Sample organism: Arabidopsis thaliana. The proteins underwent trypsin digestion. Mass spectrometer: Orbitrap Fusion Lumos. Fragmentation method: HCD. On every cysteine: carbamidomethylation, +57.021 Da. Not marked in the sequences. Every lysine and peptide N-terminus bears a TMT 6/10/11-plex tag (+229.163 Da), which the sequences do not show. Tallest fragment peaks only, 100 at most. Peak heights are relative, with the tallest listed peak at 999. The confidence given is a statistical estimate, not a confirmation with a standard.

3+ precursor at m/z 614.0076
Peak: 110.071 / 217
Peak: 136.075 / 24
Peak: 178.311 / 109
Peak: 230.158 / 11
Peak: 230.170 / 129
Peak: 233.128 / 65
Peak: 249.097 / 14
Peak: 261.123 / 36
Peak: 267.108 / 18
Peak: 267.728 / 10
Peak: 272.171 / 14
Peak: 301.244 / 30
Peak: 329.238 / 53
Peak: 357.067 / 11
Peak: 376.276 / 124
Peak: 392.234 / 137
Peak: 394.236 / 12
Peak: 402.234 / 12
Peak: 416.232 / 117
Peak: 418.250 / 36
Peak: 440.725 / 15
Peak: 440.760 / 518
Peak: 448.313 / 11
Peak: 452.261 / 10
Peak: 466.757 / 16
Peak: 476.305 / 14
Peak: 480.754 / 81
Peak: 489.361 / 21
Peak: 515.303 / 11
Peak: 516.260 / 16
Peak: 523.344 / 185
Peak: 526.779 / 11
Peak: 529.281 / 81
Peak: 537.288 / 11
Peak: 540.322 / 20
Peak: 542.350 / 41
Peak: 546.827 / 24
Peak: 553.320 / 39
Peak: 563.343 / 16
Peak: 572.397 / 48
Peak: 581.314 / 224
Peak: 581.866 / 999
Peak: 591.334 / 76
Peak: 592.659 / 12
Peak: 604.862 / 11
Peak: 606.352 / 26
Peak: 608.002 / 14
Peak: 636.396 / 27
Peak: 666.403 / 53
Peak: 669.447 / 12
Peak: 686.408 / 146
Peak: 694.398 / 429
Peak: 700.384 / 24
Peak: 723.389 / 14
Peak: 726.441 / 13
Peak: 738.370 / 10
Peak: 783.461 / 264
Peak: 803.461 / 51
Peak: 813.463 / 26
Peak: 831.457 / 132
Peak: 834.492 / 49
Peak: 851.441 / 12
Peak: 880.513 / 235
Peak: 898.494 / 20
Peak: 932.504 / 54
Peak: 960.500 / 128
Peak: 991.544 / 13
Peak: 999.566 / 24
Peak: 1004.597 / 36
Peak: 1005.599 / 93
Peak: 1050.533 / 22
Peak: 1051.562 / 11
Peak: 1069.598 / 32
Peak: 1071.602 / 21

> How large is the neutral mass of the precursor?
Result 1839.001 Da; calc: (m/z − 1.00728) × 3.

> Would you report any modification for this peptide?
No modifications to list.

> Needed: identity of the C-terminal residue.
That is lysine (K).

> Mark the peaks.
{"imm H": 110.071, "imm Y": 136.075, "intact tag": 230.170, "PY-CO internal": 233.128, "HE-H2O internal": 249.097, "PY internal": 261.123, "HE internal": 267.108, "y1": 376.276, "y4++": 392.234, "b5++": 416.232, "b2": 418.250, "y5++": 440.760, "b6++": 480.754, "y2": 523.344, "b7++": 529.281, "a3": 553.320, "b3": 581.314, "prec-H2O+++": 608.002, "a4": 666.403, "y3": 686.408, "b4": 694.398, "y4": 783.461, "a5": 803.461, "b5": 831.457, "y5": 880.513, "a6": 932.504, "b6": 960.500, "y6-H2O": 991.544}

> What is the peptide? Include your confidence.
  STYIHEPPYFK: 99%

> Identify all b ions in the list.
b2, b3, b4, b5, b6 and b7.

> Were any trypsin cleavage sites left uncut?
Zero missed sites.

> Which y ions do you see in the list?
y1, y2, y3, y4 and y5.

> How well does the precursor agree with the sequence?
Error in ppm: +2.0 (calculated m/z 614.0064).